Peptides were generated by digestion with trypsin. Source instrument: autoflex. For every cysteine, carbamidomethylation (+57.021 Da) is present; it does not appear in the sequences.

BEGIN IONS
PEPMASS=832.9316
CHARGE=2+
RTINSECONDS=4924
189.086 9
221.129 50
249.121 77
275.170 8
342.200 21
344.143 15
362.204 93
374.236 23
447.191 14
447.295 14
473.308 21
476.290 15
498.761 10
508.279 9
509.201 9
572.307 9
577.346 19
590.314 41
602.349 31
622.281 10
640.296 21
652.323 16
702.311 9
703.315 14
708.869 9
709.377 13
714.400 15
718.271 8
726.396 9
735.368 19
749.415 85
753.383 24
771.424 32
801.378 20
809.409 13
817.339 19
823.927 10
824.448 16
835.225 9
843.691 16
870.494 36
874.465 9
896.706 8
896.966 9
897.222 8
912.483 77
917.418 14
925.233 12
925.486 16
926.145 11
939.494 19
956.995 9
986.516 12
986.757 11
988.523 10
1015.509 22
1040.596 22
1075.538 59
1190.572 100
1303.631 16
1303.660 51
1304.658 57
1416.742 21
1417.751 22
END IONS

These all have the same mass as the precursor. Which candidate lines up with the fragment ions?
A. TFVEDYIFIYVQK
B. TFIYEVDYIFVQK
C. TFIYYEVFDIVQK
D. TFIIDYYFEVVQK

Answer: D
Ion types: b and y; matched: 5 for A, 10 for B, 10 for C and 16 for D.

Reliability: near certain
Ion assignments: {"221.13": "a2", "249.12": "b2", "275.17": "y2", "342.20": "internal IID", "362.20": "b3", "374.24": "y3", "473.31": "y4", "572.31": "b5-H2O", "590.31": "b5", "602.35": "y5", "652.32": "y10^2+", "708.87": "y11^2+", "709.38": "y11^2+ isotope", "735.37": "b6-H2O", "749.42": "y6", "753.38": "b6", "823.93": "precursor-H2O^2+", "912.48": "y7", "1075.54": "y8", "1190.57": "y9", "1303.66": "y10", "1304.66": "y10 isotope", "1416.74": "y11", "1417.75": "y11 isotope"}